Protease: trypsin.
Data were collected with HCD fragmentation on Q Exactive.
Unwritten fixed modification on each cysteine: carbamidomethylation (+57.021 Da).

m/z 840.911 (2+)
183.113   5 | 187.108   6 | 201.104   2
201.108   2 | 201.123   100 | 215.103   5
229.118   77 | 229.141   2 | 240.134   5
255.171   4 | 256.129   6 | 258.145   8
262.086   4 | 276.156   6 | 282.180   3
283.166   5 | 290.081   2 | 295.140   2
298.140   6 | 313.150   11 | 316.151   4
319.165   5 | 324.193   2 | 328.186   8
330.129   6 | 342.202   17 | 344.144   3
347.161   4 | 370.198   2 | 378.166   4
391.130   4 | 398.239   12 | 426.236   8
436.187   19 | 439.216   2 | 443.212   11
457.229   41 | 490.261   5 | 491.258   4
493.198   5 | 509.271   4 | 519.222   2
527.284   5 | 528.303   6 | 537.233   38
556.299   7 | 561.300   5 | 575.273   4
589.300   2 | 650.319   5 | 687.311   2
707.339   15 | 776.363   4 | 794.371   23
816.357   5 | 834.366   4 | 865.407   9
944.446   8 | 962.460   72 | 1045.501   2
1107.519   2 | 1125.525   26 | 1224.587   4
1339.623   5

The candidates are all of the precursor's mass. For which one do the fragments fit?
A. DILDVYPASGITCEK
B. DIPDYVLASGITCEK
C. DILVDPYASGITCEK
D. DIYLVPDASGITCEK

A, that is, DILDVYPASGITCEK.

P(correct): 99%
Peak annotations:
201.123 a2
229.118 b2
962.460 y9
457.229 b4
537.233 y4
1125.525 y10
794.371 y7
436.187 y3
342.202 b3
707.339 y6
313.150 internal PASG
865.407 y8
258.145 y2-H2O
944.446 y9-H2O
426.236 internal PASGI
328.186 internal LDV
556.299 b5
187.108 internal DV-CO
256.129 internal PAS
276.156 y2
528.303 a5
527.284 internal PASGIT
215.103 internal DV
650.319 y5
1339.623 y12
262.086 internal TC
776.363 y7-H2O
378.166 internal DVY
391.130 internal TCE
1224.587 y11
519.222 y4-H2O
290.081 internal CE
324.193 b3-H2O
1107.519 y10-H2O
439.216 b4-H2O